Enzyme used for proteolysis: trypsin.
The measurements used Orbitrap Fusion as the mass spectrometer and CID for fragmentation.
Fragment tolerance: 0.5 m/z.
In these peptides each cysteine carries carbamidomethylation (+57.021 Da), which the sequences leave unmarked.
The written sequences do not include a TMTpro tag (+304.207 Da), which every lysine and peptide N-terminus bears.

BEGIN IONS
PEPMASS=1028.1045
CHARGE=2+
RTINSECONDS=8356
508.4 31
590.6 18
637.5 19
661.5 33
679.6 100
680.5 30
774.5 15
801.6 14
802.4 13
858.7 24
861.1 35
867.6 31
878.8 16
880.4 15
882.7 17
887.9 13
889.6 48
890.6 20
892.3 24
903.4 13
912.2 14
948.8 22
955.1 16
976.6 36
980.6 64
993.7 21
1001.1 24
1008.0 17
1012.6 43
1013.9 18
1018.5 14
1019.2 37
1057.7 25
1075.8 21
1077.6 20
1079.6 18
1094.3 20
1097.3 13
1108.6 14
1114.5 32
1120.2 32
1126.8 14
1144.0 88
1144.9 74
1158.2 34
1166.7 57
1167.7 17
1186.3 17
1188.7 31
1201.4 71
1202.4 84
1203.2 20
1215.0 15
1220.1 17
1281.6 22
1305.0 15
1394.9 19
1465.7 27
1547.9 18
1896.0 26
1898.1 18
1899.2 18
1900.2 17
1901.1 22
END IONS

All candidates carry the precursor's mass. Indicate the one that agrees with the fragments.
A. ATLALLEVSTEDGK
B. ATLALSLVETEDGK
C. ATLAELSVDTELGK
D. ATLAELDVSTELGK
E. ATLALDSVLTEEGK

Candidate E.

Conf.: near certain
Peak identities: 508.4 is y2; 637.5 is y3; 867.6 is y5; 980.6 is y6; 1079.6 is y7; 1166.7 is y8; 1281.6 is y9; 1394.9 is y10; 590.6 is b3; 661.5 is b4; 774.5 is b5; 889.6 is b6; 976.6 is b7; 1075.8 is b8; 1188.7 is b9; 1547.9 is b12; 1057.7 is b8-18; 1019.2 is prec-18^2; 890.6 is b6 iso1; 1167.7 is y8 iso1